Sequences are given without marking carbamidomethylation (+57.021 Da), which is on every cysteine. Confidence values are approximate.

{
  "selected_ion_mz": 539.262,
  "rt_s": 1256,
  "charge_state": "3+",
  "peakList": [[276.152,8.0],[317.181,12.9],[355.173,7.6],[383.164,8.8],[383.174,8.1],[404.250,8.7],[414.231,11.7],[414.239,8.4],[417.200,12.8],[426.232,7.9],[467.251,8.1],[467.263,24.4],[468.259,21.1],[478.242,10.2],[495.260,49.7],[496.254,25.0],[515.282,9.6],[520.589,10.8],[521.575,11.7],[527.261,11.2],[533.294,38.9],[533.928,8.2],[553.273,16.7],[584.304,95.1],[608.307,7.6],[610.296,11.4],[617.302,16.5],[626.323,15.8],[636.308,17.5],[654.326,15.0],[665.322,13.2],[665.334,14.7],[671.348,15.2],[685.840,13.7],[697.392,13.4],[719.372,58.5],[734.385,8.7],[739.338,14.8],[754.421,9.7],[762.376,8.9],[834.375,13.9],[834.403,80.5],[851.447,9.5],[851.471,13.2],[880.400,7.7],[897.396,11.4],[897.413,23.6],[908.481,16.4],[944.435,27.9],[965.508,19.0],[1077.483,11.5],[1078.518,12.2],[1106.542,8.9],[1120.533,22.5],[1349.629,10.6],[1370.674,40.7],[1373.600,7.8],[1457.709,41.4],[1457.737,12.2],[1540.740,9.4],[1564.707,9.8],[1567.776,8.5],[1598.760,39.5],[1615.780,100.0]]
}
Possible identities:
#1 GTSHLGTQDWEKEK: uncertain
#2 GTSHIGTQDWEKEK: uncertain
Mass alone cannot separate the I and L versions.
Observed mass: 1614.764 Da
Fragment annotation (top candidate): 276.15 -> y2; 355.17 -> a4; 383.16 -> b4; 383.17 -> b8-NH3++; 404.25 -> y3; 468.26 -> a5; 478.24 -> b5-H2O; 496.25 -> b5; 515.28 -> y4-H2O; 533.29 -> y4; 553.27 -> b6; 608.31 -> y10-H2O++; 617.30 -> y10++; 626.32 -> a7; 636.31 -> b7-H2O; 654.33 -> b7; 685.84 -> y11++; 719.37 -> y5; 834.40 -> y6; 897.41 -> b9; 944.44 -> y7-H2O; 1120.53 -> y9; 1370.67 -> y11; 1457.71 -> y12; 1540.74 -> y13-H2O; 1615.78 -> parent

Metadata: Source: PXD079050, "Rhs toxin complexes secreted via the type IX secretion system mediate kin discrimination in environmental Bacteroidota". Species: Chryseobacterium nematophagum. Experimental condition: material: culture supernatant (secreted proteins); time: overnight culture; extract: TCA precipitation. The peptides come from proteins digested with trypsin. Measured on timsTOF HT.